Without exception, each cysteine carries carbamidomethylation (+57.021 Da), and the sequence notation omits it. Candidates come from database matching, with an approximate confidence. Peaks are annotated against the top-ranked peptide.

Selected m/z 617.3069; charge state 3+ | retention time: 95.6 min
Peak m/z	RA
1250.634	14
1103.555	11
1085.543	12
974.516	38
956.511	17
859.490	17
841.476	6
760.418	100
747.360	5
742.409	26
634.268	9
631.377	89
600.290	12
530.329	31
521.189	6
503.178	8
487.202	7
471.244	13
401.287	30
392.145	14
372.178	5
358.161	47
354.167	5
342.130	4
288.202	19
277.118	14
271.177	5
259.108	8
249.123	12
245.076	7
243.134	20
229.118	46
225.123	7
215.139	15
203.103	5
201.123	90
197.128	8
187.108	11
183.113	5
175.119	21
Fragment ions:
y1 +R 175.12
y2 +I 288.20
y3 +I 401.29
y4 +E 530.33
y5 +T 631.38
y6 +E 760.42
y7 +V 859.49
y8 +D 974.52
y9 +E 1103.56
y10 +F 1250.63
b2 +DL 229.12
b3 +E 358.16
b4 +I 471.24
b5 +E 600.29
b6 +F 747.36
y2-NH3 271.18
y6-H2O 742.41
y7-H2O 841.48
y8-H2O 956.51
y9-H2O 1085.54
a2 201.12
internal LE-CO 215.14
internal LE-H2O 225.12
internal LE 243.13
internal ED 245.08
internal EF-CO 249.12
internal EF-H2O 259.11
internal EF 277.12
internal EIE-H2O 354.17
internal EIE 372.18
internal FED 392.15
internal EFED 521.19
ID: DLEIEFEDVETEIIR
Estimated confidence: 99%
Calculated monoisotopic mass: 1848.8993 Da | Precursor error: -0.2 ppm | Intensity explained: 93% | Bond coverage: 13 of 14 | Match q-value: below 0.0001 | Protein: Nap family protein (SMACR_02618, A0A8S9A0E1) | Protein's organism: Sordaria macrospora | Neutral mass: 1848.899 Da | Order not shown by the fragments: D1-L2

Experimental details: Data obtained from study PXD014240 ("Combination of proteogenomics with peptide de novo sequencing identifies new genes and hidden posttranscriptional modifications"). Taxon: Sordaria macrospora. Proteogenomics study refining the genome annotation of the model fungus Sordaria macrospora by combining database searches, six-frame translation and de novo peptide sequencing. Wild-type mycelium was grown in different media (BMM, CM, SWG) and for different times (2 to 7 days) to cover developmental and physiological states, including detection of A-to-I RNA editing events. Digestion: trypsin.